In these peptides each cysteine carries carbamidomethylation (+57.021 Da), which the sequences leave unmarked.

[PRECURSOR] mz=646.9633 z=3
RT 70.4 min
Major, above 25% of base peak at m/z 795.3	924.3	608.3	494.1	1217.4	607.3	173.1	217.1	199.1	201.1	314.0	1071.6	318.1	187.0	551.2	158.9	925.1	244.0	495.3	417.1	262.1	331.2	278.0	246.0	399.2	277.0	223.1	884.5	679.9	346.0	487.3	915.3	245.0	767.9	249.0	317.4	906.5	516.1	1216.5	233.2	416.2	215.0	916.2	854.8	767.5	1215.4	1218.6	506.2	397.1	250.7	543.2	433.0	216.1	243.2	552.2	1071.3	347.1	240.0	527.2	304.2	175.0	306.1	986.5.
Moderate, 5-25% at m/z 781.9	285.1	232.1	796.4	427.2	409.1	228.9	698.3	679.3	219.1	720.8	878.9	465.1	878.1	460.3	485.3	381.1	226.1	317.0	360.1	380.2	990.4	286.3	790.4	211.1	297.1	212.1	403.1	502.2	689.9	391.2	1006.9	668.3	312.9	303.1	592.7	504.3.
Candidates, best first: {"GGESIYGGFFEDESFAVK": 0.99}
Chemical formula: C89H123N19O30
Monoisotopic mass: 1937.8683 Da
Precursor mass error: -0.1 ppm
Intensity explained: 18%
Bond coverage: 9 of 17
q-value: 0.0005
Protein: Peptidyl-prolyl cis-trans isomerase G (PPIG, Q13427)
Taxon: Homo sapiens
Order not shown by the fragments: G1-E3, I5-Y6, G7-F9, D12-E13, S14-F15, V17-K18
Assigned peaks: y2 (246.0), y3 (317.4), y5 (551.2), y7 (795.3), y8 (924.3), y9 (1071.6), b3 (244.0), b4 (331.2), b6 (607.3), b3-18 (226.1), y7 M+1 (796.4), y8 M+1 (925.1)

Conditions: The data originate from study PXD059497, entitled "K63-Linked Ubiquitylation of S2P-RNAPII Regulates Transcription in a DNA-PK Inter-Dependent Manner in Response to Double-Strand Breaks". Source species: Homo sapiens. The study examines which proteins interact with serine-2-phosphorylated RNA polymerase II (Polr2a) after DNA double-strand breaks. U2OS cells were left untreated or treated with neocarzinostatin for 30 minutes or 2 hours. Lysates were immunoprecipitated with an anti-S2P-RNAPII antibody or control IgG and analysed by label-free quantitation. Conditions of this sample: strain: U2OS; material: cell lysate immunoprecipitate; treatment: untreated control; antibody: control IgG; extract: immunoprecipitation, on-bead digestion. The protease used was trypsin. Fragmentation was carried out by HCD, with Orbitrap Fusion Lumos as the instrument. The fragment scans are low resolution (about ±0.5 m/z).